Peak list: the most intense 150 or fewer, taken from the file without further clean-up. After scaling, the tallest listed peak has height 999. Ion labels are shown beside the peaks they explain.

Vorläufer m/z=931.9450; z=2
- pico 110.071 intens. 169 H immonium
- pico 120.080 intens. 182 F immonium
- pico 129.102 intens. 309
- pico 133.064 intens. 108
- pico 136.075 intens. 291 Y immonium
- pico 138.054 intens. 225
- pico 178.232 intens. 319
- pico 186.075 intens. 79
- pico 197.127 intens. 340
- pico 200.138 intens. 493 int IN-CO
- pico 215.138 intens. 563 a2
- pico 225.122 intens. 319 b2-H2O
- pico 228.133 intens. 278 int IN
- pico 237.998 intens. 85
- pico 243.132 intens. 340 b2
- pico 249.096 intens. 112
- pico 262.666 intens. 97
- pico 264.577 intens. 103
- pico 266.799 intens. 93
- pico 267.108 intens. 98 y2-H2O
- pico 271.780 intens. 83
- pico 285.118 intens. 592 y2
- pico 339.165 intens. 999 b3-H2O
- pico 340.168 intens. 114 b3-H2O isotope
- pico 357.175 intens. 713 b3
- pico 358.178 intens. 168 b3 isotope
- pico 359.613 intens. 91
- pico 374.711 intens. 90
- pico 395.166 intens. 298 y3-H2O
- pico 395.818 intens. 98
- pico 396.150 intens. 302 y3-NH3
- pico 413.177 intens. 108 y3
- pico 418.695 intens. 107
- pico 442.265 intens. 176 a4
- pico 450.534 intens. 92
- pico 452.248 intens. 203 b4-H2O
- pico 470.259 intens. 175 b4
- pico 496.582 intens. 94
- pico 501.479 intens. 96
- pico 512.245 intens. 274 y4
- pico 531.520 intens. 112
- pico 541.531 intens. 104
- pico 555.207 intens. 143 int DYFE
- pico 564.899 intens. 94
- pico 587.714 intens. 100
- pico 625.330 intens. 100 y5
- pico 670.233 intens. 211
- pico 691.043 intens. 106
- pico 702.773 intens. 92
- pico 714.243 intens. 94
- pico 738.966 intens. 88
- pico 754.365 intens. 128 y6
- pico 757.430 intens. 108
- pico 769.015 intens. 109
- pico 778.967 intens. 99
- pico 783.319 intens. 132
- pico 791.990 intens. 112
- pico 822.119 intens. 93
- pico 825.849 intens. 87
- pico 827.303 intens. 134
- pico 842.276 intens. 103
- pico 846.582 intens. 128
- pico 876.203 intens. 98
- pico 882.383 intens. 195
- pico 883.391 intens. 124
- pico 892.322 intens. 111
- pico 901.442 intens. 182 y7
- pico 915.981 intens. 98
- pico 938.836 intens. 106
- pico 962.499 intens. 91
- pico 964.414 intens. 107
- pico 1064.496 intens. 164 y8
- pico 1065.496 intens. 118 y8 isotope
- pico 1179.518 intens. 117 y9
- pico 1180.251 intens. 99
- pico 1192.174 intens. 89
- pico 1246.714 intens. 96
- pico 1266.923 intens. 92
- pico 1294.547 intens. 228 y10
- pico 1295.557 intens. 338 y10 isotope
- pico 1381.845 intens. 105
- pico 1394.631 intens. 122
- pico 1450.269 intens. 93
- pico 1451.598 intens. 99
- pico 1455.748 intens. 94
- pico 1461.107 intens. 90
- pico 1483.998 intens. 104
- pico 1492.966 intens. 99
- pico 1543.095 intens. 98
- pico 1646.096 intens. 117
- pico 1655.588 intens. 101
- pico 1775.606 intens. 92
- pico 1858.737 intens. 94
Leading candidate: EINLVDDYFELVQHE [high]
Modifications: none
Calculated monoisotopic mass: 1861.8734 Da
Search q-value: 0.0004
Protein match: Tumor necrosis factor alpha-induced protein 3 (TNFAIP3, P21580)
Position in protein: 338-352
Taxon: Homo sapiens
Stretches of unproven order: E1-I2, H14-E15

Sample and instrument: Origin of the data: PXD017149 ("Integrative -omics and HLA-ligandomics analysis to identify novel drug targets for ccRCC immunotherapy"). This sample is of Homo sapiens origin. Recorded for this sample: material: tumor tissue; clinical group: clear cell renal cell carcinoma; extract: HLA class II peptides (Tü39 and L243 immunoprecipitation). Take into account that no protease digestion was applied to these peptides. The fragmentation method was HCD, and the measurements were made on LTQ Orbitrap.